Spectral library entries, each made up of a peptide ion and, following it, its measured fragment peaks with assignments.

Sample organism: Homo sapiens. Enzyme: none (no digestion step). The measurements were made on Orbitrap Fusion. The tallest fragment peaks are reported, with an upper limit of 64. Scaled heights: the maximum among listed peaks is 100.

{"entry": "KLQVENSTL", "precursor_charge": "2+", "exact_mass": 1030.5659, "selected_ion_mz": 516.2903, "ms2": [[84.0432, 2, "E-H2O immonium"], [84.0804, 7, "K-NH3 immonium"], [86.0962, 19, "L/I immonium"], [87.0548, 2, "N immonium"], [102.0542, 2, "E immonium"], [110.0708, 2], [113.0706, 2], [120.0801, 2], [124.0390, 11], [129.1017, 5], [132.1015, 10, "y1"], [136.0754, 3], [140.1177, 2], [141.0654, 5], [157.1331, 4], [173.4819, 3], [188.0373, 5], [200.1026, 3], [205.0639, 5], [228.1338, 2], [233.1494, 5, "y2"], [262.0853, 2], [282.1229, 3], [370.2442, 3, "b3"], [381.1585, 2], [419.2266, 2], [427.7395, 2], [428.2343, 2], [432.7314, 2], [450.7428, 2, "b8^2"], [451.1971, 4], [469.3122, 5, "b4"], [512.2360, 2], [553.5481, 2], [557.3043, 6], [564.2835, 2], [598.3550, 5, "b5"], [617.7673, 2], [621.3023, 8], [631.2487, 3], [712.4008, 3, "b6"], [754.3693, 3], [761.3923, 4], [762.3961, 13], [769.3715, 3], [781.4191, 9, "b7-H2O"], [799.4306, 8, "b7"], [806.3972, 3], [825.3920, 5], [826.3945, 17], [831.4471, 9], [867.4402, 2], [882.4654, 17, "b8-H2O"], [900.4767, 17, "b8"], [931.4172, 4], [966.4556, 4], [977.5432, 2], [995.5498, 15], [1012.4365, 3], [1013.5615, 12], [1014.5468, 3], [1030.4536, 100], [1031.5654, 28, "prec"], [1363.5701, 15]]}
Posterior probability: 99%

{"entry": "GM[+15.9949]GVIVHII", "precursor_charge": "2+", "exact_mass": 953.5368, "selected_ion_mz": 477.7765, "ms2": [[84.0807, 4], [86.0962, 66, "L/I immonium"], [89.0595, 41], [110.0711, 26, "H immonium"], [113.0710, 7], [118.0862, 4], [120.0809, 7], [124.0394, 35], [129.1021, 10], [132.1017, 13, "y1"], [134.0891, 12], [141.0657, 11, "b2-CH4SO"], [157.0970, 4], [157.1333, 5], [173.4822, 8], [178.1158, 5], [185.1284, 7], [188.0376, 16], [196.1448, 4], [203.1390, 5], [205.0642, 22, "b2"], [223.1555, 10], [234.1236, 9], [237.1345, 10], [251.1505, 8], [262.0855, 6, "b3"], [265.1637, 29], [270.1812, 4, "int GVI"], [333.1593, 6, "a4"], [350.2187, 19, "int IVH"], [353.2164, 7], [361.1541, 10, "b4"], [382.2450, 16, "y3"], [427.3022, 4], [440.2971, 4], [460.2836, 80], [472.2507, 3], [481.3140, 15, "y4"], [495.2687, 5], [506.3086, 12], [536.3194, 7], [594.3403, 3], [594.3975, 31, "y5"], [619.3924, 10], [624.4200, 4], [671.3801, 3], [671.8801, 6], [693.4648, 4, "y6"], [694.3773, 4], [707.4206, 12], [713.4673, 19], [725.4668, 6], [750.4873, 50, "y7"], [753.4609, 20], [771.4720, 12], [796.5027, 5], [797.4339, 4], [820.5044, 6], [824.4989, 17], [855.5080, 18], [890.5450, 14], [936.5997, 39], [954.5420, 100, "prec"], [1228.6646, 5]]}
Posterior probability: 99%

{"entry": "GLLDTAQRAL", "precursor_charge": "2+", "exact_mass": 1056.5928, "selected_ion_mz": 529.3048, "ms2": [[84.0436, 2, "Q-NH3 immonium"], [84.0807, 4], [86.0961, 48, "L/I immonium"], [89.0595, 2], [101.0710, 3, "Q immonium"], [113.0595, 2], [118.0861, 3], [120.0804, 3], [129.1025, 4], [132.1019, 4, "y1"], [136.0757, 5], [143.1180, 24, "a2"], [157.1336, 2], [158.0810, 2], [171.1127, 14, "b2"], [173.0799, 7], [173.1288, 2], [173.4868, 4], [175.0867, 2], [199.1803, 2, "int LL-CO"], [201.1233, 2, "int LD-CO"], [203.1390, 2, "y2"], [205.1186, 3], [227.1758, 2, "int LL"], [229.1180, 3, "int LD"], [239.1755, 2], [268.1411, 2], [284.1970, 5, "b3"], [322.1509, 2], [330.1663, 3, "int LDT"], [339.1781, 2], [359.2402, 5, "y3"], [379.2054, 2], [399.1987, 2], [399.2242, 4, "b4"], [449.7597, 3], [470.7445, 2], [487.2990, 15, "y4"], [500.2739, 3, "b5"], [512.2697, 2], [512.3064, 11], [520.7995, 5], [546.3022, 2], [553.3195, 2], [558.3364, 21, "y5"], [571.3081, 4, "b6"], [643.3127, 2], [659.3841, 38, "y6"], [661.3306, 3], [687.8442, 2], [690.3792, 2], [756.3993, 10, "y7-H2O"], [771.4475, 2], [774.4103, 64, "y7"], [814.4413, 2], [853.4482, 3], [855.4656, 8, "b8"], [869.4838, 9, "y8-H2O"], [887.4949, 37, "y8"], [926.5090, 20, "b9"], [927.4936, 2], [940.4781, 5], [1039.5881, 16], [1057.6007, 100, "prec"]]}
Posterior probability: 99%

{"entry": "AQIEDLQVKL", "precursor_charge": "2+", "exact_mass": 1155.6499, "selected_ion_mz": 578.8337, "ms2": [[84.0807, 1, "K-NH3 immonium"], [86.0961, 5, "L/I immonium"], [89.0708, 3], [120.0804, 2], [129.1021, 6], [136.0757, 1], [166.0497, 2], [173.4793, 2], [183.0761, 6, "b2-NH3"], [197.1286, 2], [200.1029, 15, "b2"], [215.1387, 1, "int IE-CO"], [229.1184, 1, "int DL"], [233.1316, 1], [242.1501, 1, "int QI"], [243.1340, 1, "int IE"], [245.0768, 1, "int ED"], [260.1968, 6, "y2"], [313.1874, 2, "b3"], [357.1771, 2, "int DLQ"], [358.1607, 3, "int IED"], [359.2662, 2, "y3"], [454.3029, 3], [471.2451, 1, "int IEDL"], [486.2192, 2, "int QIED"], [534.3094, 1, "y9-H2O^2"], [555.7717, 2], [570.3220, 3, "prec-NH3^2"], [585.2889, 1], [599.3046, 1], [600.4100, 2, "y5"], [677.3638, 1], [698.3718, 1], [713.1317, 2], [715.4359, 5, "y6"], [782.4787, 2], [798.4023, 1, "b7"], [826.4654, 1, "y7-H2O"], [844.4778, 15, "y7"], [895.5618, 1], [897.4673, 9, "b8"], [957.5624, 32, "y8"], [1011.5533, 1], [1025.5625, 6, "b9"], [1043.6097, 2], [1068.5955, 1, "y9-NH3"], [1135.5347, 2], [1156.4856, 8], [1156.6650, 100, "prec"]]}
Posterior probability: 99%